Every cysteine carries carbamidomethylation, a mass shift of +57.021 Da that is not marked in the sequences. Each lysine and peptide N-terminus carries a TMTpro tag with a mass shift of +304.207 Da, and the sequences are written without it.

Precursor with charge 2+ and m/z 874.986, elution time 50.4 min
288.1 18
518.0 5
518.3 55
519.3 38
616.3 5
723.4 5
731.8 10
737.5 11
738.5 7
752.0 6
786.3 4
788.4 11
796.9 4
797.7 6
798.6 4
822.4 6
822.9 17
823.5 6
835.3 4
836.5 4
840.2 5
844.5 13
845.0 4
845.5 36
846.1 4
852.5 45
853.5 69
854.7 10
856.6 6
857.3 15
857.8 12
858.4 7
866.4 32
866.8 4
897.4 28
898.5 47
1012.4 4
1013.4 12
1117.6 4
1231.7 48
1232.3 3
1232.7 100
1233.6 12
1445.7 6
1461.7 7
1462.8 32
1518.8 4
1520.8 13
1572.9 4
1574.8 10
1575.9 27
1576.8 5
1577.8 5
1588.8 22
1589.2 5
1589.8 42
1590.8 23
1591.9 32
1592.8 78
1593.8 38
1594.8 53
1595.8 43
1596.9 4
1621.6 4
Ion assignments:
mz,ion
288.1,y2
518.3,y4
737.5,b1
738.5,b1 13C
852.5,b2
866.4,p-H2O 2+
897.4,y7
1012.4,y8
1231.7,b5
1461.7,b7
1574.8,b8
Possible sequences:
* KDTYDTELR 90%
Mods: only the fixed ones
Theoretical neutral mass: 1747.9602 Da
Backbone bonds with an ion: 5 of 8
Protein match: Uncharacterized protein (KY5_2764c, A0A291Q836)
Protein positions: 132-140
Measured neutral mass: 1747.957 Da
Order not shown by the fragments: T3-D5, T6-E7

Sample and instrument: Sample organism: Streptomyces formicae. Experimental condition: material: whole-cell biomass; medium: SFM agar; time: 5 days growth. The digesting enzyme was trypsin. Instrument used: Orbitrap Eclipse. Fragmentation used: CID. Fragment tolerance: 0.5 m/z.